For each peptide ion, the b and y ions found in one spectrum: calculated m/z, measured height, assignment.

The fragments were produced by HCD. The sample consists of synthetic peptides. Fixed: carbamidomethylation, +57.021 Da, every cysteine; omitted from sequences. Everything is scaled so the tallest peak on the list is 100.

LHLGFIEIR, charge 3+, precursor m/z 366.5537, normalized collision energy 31
175.119	45	y1
251.150	61	b2
265.668	2	y4++
288.203	76	y2
364.234	18	b3
417.246	100	y3
421.256	23	b4
530.330	11	y4
568.324	29	b5

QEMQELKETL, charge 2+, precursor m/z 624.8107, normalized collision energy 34
132.102	52	y1
233.150	59	y2
258.108	100	b2
362.192	8	y3
389.149	94	b3
490.287	79	y4
517.208	4	b4
559.263	11	b9++
603.371	35	y5
646.250	9	b5
732.414	22	y6
991.513	17	y8
1016.472	4	b8
1117.519	3	b9
1120.555	5	y9

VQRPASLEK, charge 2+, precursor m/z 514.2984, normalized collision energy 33
147.113	94	y1
228.134	12	b2
276.155	26	y2
276.666	3	b5++
320.182	8	b6++
376.724	4	b7++
384.235	26	b3
389.239	3	y3
441.246	4	b8++
464.764	8	y8++
476.271	5	y4
547.309	17	y5
552.325	10	b5
639.357	55	b6
644.361	18	y6
752.441	73	b7
800.462	16	y7
881.484	100	b8
928.521	9	y8

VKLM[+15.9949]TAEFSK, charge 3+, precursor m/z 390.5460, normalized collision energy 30
147.113	100	y1
228.171	11	b2
234.145	85	y2
295.173	3	b5++
341.255	7	b3
381.213	58	y3
488.290	9	b4
510.256	53	y4
535.781	68	y9++
581.293	31	y5
589.338	18	b5
660.375	23	b6
682.341	21	y6
829.376	9	y7
942.460	8	y8

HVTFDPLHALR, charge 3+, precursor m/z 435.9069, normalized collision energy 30
175.119	31	y1
237.135	53	b2
248.653	63	y4++
288.203	15	y2
305.195	7	y5++
338.182	7	b3
349.169	6	b6++
353.722	55	y6++
359.240	46	y3
411.235	10	y7++
484.769	4	y8++
485.251	8	b4
496.299	100	y4
535.293	13	y9++
584.827	4	y10++
600.278	70	b5
609.383	18	y5
697.330	7	b6
706.436	33	y6
810.414	10	b7
821.463	10	y7
968.531	4	y8

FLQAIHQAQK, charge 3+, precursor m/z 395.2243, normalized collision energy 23
147.113	7	y1
261.160	27	b2
306.167	10	y5++
346.208	7	y3
362.709	6	y6++
389.218	4	b3
398.227	25	y7++
462.257	100	y8++
474.267	9	y4
518.799	76	y9++
611.326	16	y5
724.410	9	y6
795.447	13	y7

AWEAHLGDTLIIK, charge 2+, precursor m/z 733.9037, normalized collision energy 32
147.113	100	y1
258.124	82	b2
260.197	100	y2
373.281	36	y3
387.166	44	b3
458.203	11	b4
491.225	8	b9++
505.306	43	y9++
540.824	22	y10++
547.767	6	b10++
587.413	23	y5
595.262	47	b5
605.346	19	y11++
698.385	18	y12++
708.346	63	b6
759.461	88	y7
765.368	11	b7
872.545	62	y8
880.395	29	b8
981.442	48	b9
1009.604	46	y9
1080.641	37	y10
1094.526	89	b10
1207.611	73	b11
1209.684	30	y11
1320.695	10	b12

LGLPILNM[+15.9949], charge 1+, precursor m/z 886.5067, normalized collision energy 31
166.053	21	y1
280.096	42	y2
284.197	14	b3
381.250	49	b4
393.180	54	y3
494.334	67	b5
603.317	100	y5
607.418	19	b6
716.401	9	y6

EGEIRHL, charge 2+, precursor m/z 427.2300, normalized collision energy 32
132.102	38	y1
187.071	13	b2
269.161	47	y2
269.677	28	y4++
361.683	37	b6++
362.709	33	y6++
425.262	100	y3
538.346	81	y4
585.299	23	b5
667.389	35	y5
722.358	33	b6
724.410	78	y6

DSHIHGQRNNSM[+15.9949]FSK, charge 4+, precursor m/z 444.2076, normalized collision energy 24
147.113	12	y1
295.638	25	b5++
381.213	12	y3
416.194	25	b11+++
441.207	25	y11+++
465.206	25	b12+++
478.902	38	y12+++
524.588	100	y13+++
528.249	12	y4
543.239	12	b14+++
553.599	25	y14+++
592.777	62	y10++
661.307	12	y11++
697.305	25	b12++

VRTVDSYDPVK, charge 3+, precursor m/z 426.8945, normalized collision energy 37
147.113	44	y1
172.121	4	y3++
179.116	2	b3++
246.181	22	y2
256.177	18	b2
329.680	1	b6++
343.234	100	y3
357.224	29	b3
456.293	20	b4
458.261	21	y4
571.320	68	b5
621.324	10	y5
658.352	26	b6
708.356	10	y6
821.415	2	b7
823.383	4	y7
936.442	2	b8